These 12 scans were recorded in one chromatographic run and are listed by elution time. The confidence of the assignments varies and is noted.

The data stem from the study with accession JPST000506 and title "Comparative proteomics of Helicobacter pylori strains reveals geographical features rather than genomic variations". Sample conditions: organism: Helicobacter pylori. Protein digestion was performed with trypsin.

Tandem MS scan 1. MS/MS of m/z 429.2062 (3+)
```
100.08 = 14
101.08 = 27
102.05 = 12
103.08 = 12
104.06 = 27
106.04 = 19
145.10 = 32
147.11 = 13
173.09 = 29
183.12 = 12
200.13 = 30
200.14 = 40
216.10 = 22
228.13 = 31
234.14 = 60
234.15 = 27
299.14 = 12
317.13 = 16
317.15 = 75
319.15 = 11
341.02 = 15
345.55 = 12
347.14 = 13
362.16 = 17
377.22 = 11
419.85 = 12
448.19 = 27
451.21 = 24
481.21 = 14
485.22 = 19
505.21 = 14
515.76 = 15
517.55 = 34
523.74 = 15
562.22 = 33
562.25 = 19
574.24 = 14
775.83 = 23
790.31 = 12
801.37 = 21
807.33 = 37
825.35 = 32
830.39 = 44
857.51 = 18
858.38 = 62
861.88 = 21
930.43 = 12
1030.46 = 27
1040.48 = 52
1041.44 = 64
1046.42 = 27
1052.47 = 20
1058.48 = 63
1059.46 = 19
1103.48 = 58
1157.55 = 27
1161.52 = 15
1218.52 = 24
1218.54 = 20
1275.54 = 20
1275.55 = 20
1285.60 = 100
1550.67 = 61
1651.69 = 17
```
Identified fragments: 1041.44 is y9-NH3+, 1058.48 is y9+, 1040.48 is y9-H2O+, 200.14 is a2+, 228.13 is b2+, 1157.55 is y10+, 801.37 is y7+, 1052.47 is b9+, 147.11 is y1+, 930.43 is y8+
Candidate: [+57.0215]-AVQEDHVTDSK [likely, 70%]

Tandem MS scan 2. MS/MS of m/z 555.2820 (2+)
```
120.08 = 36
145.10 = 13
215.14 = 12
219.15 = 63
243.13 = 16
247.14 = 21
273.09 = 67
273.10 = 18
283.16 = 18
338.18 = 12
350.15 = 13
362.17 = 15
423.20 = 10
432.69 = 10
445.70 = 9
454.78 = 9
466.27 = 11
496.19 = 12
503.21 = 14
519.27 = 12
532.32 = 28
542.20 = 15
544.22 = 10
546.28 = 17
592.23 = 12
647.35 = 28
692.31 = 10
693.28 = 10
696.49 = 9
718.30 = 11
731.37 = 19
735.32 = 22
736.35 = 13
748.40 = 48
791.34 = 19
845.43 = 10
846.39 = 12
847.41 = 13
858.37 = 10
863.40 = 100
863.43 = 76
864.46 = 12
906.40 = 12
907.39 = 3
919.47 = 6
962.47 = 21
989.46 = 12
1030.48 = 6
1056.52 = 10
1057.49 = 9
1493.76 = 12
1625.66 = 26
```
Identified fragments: 863.43 is y7+, 219.15 is a2+, 748.40 is y6+, 120.08 is imm F, 647.35 is y5+, 532.32 is y4+, 247.14 is b2+, 731.37 is y6-NH3+, 546.28 is precursor-H2O++, 362.17 is b3+, 846.39 is y7-NH3+, 423.20 is y7-H2O++
Candidate: FVDTN[+0.9840]TQRK [probable, 95%]
Bonds covered: 4 of 8; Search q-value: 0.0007

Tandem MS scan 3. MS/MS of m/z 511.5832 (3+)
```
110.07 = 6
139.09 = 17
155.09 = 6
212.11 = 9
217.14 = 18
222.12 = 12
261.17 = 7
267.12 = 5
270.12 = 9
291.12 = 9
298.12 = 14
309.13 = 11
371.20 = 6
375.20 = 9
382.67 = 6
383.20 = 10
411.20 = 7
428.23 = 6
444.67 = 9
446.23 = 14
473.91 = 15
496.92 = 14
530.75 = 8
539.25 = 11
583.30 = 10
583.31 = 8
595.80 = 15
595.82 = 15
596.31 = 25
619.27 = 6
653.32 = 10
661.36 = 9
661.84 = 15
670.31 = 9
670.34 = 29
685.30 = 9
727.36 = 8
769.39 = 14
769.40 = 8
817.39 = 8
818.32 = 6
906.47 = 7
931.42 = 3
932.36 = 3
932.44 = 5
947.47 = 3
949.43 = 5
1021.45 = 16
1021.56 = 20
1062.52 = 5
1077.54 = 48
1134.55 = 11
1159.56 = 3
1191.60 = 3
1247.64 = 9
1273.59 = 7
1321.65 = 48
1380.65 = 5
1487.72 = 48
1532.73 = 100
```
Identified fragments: 1532.73 is precursor+, 1321.65 is y12+, 595.80 is y11++, 446.23 is y4+, 769.39 is y7+, 583.30 is y5+, 375.20 is y3+, 212.11 is b2+, 685.30 is b13-NH3++, 530.75 is y10-NH3++, 428.23 is y4-H2O+, 110.07 is imm H, 382.67 is b7++, 932.44 is b9-H2O+
Candidate: [+57.0215]-GPMIGNHVSHANNK [unlikely, 35%]

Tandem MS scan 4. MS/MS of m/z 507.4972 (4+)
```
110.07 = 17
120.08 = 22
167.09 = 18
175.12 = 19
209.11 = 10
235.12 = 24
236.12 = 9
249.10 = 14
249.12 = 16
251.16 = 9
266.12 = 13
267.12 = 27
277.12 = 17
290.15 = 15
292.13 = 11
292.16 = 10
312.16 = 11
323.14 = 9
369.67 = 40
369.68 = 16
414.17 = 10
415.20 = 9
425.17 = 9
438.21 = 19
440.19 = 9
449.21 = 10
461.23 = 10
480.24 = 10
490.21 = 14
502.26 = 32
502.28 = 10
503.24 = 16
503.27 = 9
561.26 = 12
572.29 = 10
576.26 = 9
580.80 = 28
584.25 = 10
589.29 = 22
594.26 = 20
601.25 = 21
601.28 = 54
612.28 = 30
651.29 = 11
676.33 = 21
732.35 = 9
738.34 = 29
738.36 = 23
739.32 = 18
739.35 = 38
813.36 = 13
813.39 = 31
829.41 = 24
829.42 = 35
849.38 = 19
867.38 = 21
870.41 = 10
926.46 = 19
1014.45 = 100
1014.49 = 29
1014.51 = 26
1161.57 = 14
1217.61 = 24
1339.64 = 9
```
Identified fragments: no assignments
Candidate: no reliable match

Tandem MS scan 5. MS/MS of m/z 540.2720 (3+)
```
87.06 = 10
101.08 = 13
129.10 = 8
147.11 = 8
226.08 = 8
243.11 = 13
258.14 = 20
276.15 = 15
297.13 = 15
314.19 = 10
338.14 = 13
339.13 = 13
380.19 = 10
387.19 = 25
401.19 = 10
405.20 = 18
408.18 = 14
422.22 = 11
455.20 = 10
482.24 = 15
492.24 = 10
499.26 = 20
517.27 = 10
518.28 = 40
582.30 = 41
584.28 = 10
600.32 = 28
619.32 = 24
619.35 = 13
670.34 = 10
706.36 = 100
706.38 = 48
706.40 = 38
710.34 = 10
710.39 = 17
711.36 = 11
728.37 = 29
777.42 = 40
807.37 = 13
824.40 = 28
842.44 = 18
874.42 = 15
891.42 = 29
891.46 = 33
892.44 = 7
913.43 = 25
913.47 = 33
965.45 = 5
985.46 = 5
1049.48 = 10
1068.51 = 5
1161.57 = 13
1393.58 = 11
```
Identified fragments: 706.36 is y6+, 582.30 is b6-H2O+, 518.28 is y4+, 891.46 is y8+, 728.37 is b7+, 824.40 is b8-H2O+, 600.32 is b6+, 913.43 is b9+, 387.19 is y3-H2O+, 619.32 is y5+, 499.26 is b5+, 258.14 is y2-H2O+, 405.20 is y3+, 482.24 is b5-NH3+, 276.15 is y2+, 874.42 is y8-NH3+, 87.06 is imm N, 380.19 is y7-H2O++, 710.34 is y13++, 492.24 is b10-NH3++, 147.11 is y1+, 129.10 is y1-H2O+
Candidate: KANQGTQNASTLEEK [likely, 75%]

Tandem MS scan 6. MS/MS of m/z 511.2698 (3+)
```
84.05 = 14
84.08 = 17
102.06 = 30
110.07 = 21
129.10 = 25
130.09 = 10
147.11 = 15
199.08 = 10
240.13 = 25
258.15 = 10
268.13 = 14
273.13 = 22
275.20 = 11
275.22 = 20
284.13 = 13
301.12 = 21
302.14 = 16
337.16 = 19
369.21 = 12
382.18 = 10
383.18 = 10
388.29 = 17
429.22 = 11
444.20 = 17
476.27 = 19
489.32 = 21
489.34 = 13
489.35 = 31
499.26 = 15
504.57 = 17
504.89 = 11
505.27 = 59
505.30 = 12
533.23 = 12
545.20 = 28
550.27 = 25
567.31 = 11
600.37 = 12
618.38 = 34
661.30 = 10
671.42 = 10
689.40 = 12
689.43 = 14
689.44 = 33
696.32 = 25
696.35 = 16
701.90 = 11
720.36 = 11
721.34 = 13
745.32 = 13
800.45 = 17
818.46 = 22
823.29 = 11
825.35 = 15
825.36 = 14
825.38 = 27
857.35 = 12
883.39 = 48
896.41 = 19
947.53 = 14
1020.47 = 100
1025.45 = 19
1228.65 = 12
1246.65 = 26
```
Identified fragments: 505.27 is precursor-H2O+++, 618.38 is y5+, 825.38 is b7-H2O+, 696.32 is b6-H2O+, 818.46 is y7+, 1025.45 is b9-H2O+, 896.41 is b8-H2O+, 388.29 is y3+, 800.45 is y7-H2O+, 147.11 is y1+, 689.43 is y6+, 489.34 is y4+, 600.37 is y5-H2O+, 671.42 is y6-H2O+, 130.09 is y1-NH3+
Candidate: [+57.0215]-EGVNKEEAETIKK [possible, 40%] / EGVNK[+57.0215]EEAETIKK [unlikely, 15%] / EGVNKE[+57.0215]EAETIKK [unlikely, 10%]
Same sequence; the site is what is uncertain.

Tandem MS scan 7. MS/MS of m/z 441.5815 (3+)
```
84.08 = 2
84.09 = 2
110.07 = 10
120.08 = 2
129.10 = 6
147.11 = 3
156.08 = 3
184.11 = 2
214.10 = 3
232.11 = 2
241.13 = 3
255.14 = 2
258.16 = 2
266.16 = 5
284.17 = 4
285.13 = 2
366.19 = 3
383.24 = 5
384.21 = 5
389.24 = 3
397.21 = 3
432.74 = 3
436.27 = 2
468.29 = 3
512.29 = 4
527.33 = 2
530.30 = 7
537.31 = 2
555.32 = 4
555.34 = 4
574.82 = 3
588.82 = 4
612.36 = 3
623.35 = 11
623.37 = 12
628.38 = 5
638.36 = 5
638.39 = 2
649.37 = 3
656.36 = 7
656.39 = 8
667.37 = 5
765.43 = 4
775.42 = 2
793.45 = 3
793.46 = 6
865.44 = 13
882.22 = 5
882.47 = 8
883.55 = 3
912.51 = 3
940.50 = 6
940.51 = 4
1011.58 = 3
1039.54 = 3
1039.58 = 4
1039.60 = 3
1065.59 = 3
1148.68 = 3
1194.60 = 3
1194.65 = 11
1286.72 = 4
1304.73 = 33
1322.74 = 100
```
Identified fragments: 1322.74 is precursor+, 110.07 is imm H, 656.36 is b6+, 530.30 is y4+, 940.50 is b8+, 129.10 is y1-H2O+, 667.37 is y5+, 384.21 is int(HFV), 628.38 is a6+, 638.36 is b6-H2O+, 383.24 is y3+, 588.82 is b10++, 1039.58 is b9+, 284.17 is y2+, 555.32 is b5+, 912.51 is a8+, 241.13 is b2-NH3+, 1011.58 is a9+, 468.29 is b4+, 1065.59 is y9+, 397.21 is b7++, 147.11 is y1+, 258.16 is b2+, 527.33 is a5+, 84.08 is imm K-NH3, 537.31 is b5-H2O+, 120.08 is imm F, 775.42 is b7-H2O+
Candidate: TRPLSTHFVHK [likely, 75%]

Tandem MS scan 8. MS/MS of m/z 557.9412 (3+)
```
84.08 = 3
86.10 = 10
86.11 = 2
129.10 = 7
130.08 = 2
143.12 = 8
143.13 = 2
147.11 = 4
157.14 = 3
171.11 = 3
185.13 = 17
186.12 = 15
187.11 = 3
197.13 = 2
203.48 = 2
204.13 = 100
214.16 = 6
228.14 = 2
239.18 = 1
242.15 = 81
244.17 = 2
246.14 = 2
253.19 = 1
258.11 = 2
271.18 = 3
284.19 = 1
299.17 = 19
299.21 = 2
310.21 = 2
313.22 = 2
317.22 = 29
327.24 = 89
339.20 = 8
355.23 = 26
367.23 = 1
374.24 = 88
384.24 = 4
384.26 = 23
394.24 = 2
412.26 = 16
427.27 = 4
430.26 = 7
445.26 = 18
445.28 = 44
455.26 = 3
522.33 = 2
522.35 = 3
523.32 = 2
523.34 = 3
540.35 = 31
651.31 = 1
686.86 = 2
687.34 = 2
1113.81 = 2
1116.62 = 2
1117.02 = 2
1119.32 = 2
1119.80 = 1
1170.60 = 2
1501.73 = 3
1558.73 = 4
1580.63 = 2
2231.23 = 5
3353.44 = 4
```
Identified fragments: 143.12 is a2+, 129.10 is y1-H2O+, 1558.73 is y14+, 147.11 is y1+, 171.11 is b2+, 84.08 is imm K-NH3, 1501.73 is y13+, 1170.60 is y10+, 244.17 is y2+, 130.08 is y1-NH3+, 651.31 is y11++
Candidate: LGEAMANK[+57.0215]NNAEQPK [unlikely, 20%] / LGEAMANKNNAE[+57.0215]QPK [unlikely, 15%]
Same sequence; the site is what is uncertain.

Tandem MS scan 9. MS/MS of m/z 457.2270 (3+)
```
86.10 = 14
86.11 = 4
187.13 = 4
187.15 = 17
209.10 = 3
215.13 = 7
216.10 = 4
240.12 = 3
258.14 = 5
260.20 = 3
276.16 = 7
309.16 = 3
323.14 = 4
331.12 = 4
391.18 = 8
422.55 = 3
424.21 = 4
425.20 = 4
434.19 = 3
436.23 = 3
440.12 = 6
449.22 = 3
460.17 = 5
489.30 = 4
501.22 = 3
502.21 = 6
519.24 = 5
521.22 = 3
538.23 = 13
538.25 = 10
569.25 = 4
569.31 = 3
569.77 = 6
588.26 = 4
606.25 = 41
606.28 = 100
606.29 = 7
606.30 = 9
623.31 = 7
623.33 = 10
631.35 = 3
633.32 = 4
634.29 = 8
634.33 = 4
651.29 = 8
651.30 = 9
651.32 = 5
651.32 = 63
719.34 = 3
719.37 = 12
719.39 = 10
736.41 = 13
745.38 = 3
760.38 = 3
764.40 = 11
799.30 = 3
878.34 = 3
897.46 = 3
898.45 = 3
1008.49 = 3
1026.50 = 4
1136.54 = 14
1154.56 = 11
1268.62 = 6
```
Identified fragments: 187.15 is a2+, 1136.54 is y9-H2O+, 86.10 is imm L/I, 1154.56 is y9+, 425.20 is b7-H2O++, 1026.50 is y8+, 634.33 is y10++, 760.38 is y6+, 631.35 is y5+, 897.46 is y7+, 1008.49 is y8-H2O+, 260.20 is y2+, 449.22 is y7++
Candidate: TLQEHEENQIK isolated at M+1 [likely, 75%]

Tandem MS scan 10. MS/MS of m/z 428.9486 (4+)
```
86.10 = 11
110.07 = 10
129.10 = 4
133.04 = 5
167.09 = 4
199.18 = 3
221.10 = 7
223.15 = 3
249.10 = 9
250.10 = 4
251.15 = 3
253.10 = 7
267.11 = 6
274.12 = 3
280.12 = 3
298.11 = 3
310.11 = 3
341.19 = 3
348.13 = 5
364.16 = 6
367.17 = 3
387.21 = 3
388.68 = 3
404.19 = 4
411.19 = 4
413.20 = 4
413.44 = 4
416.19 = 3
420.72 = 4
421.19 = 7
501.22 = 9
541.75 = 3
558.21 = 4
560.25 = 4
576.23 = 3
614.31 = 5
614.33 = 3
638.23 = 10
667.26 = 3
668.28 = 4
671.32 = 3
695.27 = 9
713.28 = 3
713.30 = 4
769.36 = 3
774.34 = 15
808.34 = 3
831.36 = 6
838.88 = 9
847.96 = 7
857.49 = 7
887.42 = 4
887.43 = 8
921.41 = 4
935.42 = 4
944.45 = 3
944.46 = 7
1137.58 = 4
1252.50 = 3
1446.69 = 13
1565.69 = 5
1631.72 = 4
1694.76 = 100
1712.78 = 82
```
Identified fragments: 1712.78 is precursor+, 774.34 is y6+, 1446.69 is y11+, 110.07 is imm H, 249.10 is b2-H2O+, 501.22 is y4+, 695.27 is b5-H2O+, 267.11 is b2+, 364.16 is y3+, 1565.69 is y12-H2O+, 133.04 is imm C(cam), 348.13 is b5-H2O++, 614.31 is y5+, 887.42 is y7+, 1137.58 is y9+, 558.21 is b4-H2O+, 560.25 is int(H[+57.0215]DHI), 129.10 is y1-H2O+, 387.21 is int(IIC[+57.0215]), 713.28 is b5+, 808.34 is b6-H2O+
Candidate: EHH[+57.0215]DHIIC[+57.0215]LHC[+57.0215]GK [possible, 50%] / EHHD[+57.0215]HIIC[+57.0215]LHC[+57.0215]GK [unlikely, 10%] / EHHDH[+57.0215]IIC[+57.0215]LHC[+57.0215]GK [unlikely, 10%]
Same sequence; the site is what is uncertain.

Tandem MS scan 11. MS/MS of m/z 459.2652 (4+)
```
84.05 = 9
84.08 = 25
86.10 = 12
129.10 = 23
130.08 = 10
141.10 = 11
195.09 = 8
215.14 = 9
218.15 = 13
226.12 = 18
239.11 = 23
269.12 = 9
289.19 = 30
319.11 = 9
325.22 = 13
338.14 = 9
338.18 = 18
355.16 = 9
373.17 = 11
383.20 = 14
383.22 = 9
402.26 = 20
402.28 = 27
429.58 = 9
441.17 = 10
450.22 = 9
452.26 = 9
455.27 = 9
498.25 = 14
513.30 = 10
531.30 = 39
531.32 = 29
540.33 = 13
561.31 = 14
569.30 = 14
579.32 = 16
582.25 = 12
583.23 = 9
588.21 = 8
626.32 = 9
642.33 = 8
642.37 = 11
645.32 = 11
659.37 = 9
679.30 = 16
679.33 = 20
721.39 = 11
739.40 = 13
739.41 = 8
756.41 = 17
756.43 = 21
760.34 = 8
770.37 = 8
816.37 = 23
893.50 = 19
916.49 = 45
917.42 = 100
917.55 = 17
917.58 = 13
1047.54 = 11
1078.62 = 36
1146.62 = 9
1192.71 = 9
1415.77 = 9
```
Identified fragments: 531.30 is b9-NH3++, 1078.62 is b9+, 289.19 is y3+, 531.32 is y5+, 84.08 is imm K-NH3, 129.10 is y1-H2O+, 756.43 is y7+, 739.40 is y7-NH3+, 218.15 is y2+, 130.08 is y1-NH3+, 513.30 is y5-H2O+, 659.37 is y6+, 1415.77 is b12-NH3+
Candidate: [+57.0215]-KPVKPVKEDPQELAAK [unlikely, 10%] / KPVKPVK[+57.0215]EDPQELAAK [unlikely, 10%] / KPVK[+57.0215]PVKEDPQELAAK [unlikely, 10%] / KPVKPVKE[+57.0215]DPQELAAK [unlikely, 5%]
Same sequence; the site is what is uncertain.

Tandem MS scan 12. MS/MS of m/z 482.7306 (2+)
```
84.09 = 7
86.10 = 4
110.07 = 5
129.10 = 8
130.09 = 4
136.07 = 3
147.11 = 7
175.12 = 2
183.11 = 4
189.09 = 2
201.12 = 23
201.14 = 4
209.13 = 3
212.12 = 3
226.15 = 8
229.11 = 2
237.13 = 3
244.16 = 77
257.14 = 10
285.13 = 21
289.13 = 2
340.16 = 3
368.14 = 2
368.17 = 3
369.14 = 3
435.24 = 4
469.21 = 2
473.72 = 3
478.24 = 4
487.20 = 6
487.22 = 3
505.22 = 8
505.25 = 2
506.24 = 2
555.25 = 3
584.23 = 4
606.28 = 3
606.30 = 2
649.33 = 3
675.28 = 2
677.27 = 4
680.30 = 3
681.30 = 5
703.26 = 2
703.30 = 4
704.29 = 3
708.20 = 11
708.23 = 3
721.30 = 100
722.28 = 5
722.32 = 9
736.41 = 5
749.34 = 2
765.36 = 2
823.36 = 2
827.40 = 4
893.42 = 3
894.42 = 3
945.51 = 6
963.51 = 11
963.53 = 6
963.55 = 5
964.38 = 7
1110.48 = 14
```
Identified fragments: no assignments
Candidate: unknown